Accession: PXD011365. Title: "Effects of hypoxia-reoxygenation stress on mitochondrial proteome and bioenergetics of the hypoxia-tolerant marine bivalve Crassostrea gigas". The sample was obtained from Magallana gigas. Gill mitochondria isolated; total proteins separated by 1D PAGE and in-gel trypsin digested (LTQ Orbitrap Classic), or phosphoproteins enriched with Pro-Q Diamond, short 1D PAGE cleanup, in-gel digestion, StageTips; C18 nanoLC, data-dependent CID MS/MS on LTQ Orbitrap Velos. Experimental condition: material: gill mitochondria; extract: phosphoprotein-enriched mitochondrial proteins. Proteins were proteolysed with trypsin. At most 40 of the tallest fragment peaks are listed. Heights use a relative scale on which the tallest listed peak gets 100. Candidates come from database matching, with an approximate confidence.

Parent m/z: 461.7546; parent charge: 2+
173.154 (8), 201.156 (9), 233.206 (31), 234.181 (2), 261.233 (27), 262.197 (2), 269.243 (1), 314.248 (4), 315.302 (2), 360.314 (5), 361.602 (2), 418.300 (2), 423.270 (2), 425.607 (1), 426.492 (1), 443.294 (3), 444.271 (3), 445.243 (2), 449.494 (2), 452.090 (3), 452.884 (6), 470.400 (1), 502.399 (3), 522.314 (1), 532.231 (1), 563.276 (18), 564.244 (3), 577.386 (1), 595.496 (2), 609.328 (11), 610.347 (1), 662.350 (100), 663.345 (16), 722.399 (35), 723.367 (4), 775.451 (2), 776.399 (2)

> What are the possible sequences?
#1 FLVGDLMK	98%

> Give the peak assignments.
563.276 y5
662.350 y6
663.345 y6 13C
775.451 y7
776.399 b7